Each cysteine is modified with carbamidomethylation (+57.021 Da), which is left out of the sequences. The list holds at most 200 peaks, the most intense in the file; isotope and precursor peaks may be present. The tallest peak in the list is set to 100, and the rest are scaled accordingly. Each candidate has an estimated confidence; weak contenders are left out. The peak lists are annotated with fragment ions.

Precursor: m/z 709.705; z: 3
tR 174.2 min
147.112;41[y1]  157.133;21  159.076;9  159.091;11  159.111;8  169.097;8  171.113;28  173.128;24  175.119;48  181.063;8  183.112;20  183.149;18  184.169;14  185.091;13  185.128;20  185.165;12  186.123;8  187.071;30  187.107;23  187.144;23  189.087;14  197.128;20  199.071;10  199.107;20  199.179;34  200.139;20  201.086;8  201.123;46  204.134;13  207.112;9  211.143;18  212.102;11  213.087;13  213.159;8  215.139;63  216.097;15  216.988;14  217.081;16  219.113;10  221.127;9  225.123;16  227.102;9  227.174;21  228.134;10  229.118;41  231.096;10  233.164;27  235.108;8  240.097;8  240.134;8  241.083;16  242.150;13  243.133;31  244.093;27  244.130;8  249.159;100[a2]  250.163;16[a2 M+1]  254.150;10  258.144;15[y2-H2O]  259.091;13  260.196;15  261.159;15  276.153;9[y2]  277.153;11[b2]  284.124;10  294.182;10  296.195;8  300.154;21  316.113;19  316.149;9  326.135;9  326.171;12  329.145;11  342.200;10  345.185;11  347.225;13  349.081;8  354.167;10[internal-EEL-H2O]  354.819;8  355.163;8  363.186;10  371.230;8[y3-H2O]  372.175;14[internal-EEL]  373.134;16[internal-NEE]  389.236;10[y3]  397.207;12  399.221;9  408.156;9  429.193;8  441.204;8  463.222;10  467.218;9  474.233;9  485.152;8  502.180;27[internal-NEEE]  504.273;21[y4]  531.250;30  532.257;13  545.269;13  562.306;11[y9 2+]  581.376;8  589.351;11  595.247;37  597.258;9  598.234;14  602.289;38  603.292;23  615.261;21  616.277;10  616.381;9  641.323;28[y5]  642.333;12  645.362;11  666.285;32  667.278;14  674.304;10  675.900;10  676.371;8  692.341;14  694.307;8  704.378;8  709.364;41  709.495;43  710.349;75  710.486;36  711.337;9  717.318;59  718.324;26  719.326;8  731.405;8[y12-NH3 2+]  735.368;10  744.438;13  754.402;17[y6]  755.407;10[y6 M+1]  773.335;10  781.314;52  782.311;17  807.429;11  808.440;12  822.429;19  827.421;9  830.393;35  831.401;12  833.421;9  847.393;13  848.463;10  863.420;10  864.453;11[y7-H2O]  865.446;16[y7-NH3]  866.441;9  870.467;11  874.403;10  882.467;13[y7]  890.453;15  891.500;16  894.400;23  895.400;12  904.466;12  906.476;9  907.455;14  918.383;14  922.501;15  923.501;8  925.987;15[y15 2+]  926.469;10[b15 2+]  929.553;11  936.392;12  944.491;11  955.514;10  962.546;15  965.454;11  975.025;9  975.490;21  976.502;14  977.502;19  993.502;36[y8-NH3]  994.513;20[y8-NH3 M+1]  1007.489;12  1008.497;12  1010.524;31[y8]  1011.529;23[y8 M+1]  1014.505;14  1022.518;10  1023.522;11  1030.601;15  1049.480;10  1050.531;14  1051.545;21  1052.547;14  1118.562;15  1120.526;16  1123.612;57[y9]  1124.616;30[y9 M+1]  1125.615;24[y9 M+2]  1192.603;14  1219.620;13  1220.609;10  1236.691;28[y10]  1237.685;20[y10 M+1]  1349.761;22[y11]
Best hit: YLNEEELIIQQLHDLEK (confidence 0.99)
Modified residues: none
Calculated monoisotopic mass: 2126.0895 Da
Share of listed intensity explained: 21%
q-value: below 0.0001
Organism: Danio rerio
Observed mass: 2126.093 Da
Residues the ladder does not order: Y1-L2, N3-E6

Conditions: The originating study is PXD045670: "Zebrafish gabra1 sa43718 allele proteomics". Sample from Danio rerio. Proteins were cut into peptides with trypsin. Recorded on Q Exactive.